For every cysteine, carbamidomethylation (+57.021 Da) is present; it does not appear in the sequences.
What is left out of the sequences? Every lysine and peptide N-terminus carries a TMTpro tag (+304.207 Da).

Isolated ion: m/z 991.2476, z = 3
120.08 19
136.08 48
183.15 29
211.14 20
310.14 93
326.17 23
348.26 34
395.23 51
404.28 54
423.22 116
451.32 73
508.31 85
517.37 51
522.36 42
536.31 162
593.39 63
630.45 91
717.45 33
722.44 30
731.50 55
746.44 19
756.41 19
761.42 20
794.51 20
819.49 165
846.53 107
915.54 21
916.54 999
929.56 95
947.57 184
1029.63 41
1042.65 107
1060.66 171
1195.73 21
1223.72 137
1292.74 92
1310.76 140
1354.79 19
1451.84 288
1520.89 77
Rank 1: VLLTDTLYSPLPPDLLPPEAAK
Confidence in the match: high
Mods: only the fixed ones
Chemical formula: C127[13C]14H229N25[15N]4O39
Calculated monoisotopic mass: 2970.7179 Da
Mass error: +1.0 ppm
Backbone bonds with an ion: 18 of 21
Organism: Rattus norvegicus
Neutral mass: 2970.721 Da
Termini: one end was not made by the enzyme
Residues the ladder does not order: P10-L11, P13-L15
Fragment matches:
ion	m/z
Y immonium	136.08
int(PL-CO)	183.15
int(PL)	211.14
int(PPD)	310.14
int(PDL)	326.17
int(SPLP)	395.23
b1	404.28
int(LPPD)	423.22
y1	451.32
b2	517.37
y2	522.36
int(PPDLL)	536.31
y3	593.39
b3	630.45
y4	722.44
b4	731.50
y5	819.49
b5	846.53
y6	916.54
b6-H2O	929.56
b6	947.57
y7	1029.63
b7-H2O	1042.65
b7	1060.66
a8	1195.73
b8	1223.72
b9-H2O	1292.74
b9	1310.76
y10	1354.79
y11	1451.84
b11	1520.89

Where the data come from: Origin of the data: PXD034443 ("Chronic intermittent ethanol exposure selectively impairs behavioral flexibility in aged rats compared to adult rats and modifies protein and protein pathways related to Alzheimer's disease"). Organism(s): Rattus norvegicus. The proteins had been digested by trypsin. The experiment used Q Exactive HF as its mass spectrometer.